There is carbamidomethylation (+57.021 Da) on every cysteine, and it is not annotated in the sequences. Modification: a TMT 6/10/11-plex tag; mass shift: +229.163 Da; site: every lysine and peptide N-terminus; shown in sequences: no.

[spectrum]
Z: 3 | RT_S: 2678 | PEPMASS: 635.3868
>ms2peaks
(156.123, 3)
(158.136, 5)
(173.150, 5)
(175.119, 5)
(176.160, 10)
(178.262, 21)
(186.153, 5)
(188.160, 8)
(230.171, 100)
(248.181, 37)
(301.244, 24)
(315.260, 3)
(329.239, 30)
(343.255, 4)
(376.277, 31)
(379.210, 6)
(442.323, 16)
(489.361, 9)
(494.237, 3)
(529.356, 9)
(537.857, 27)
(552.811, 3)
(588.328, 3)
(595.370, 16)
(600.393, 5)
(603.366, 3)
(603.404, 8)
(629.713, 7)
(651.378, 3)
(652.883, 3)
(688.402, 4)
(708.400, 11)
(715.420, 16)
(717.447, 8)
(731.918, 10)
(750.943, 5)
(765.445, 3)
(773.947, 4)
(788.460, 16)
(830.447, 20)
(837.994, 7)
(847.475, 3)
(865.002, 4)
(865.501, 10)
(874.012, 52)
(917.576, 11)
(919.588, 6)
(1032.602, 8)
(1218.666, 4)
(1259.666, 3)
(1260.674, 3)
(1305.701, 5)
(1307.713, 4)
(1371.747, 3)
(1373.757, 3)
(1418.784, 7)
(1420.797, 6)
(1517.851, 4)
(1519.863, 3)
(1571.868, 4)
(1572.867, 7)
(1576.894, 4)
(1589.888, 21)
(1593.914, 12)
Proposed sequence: VLSADDKNNIK, 0.99
Formula: C75[13C]12H149N18[15N]3O25 | Calculated mass: 1903.1347 Da | Share of listed intensity explained: 53% | Backbone bonds with an ion: 10 of 10
Fragment matches:
- 230.171: intact tag
- 301.244: a(1)
- 329.239: b(1)
- 376.277: y(1)
- 442.323: b(2)
- 489.361: y(2)
- 529.356: b(3)
- 537.857: y(5)^2+
- 595.370: y(6)^2+
- 600.393: b(4)
- 603.404: y(3)
- 629.713: parent-NH3^3+
- 651.378: b(8)^2+
- 652.883: y(7)^2+
- 688.402: y(8)^2+
- 708.400: b(9)^2+
- 715.420: b(5)
- 717.447: y(4)
- 731.918: y(9)^2+
- 788.460: y(10)^2+
- 830.447: b(6)

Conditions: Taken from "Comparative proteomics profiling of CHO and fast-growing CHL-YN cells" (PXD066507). The specimen is from Cricetulus griseus. Experimental condition: tmt channels: CHO-K1-IgG cells, CHL-YN-IgG cells, lung tissue (triplicates); fraction: 24. Proteolytic enzyme: trypsin. Fragmentation: HCD; instrument: Orbitrap Fusion Lumos.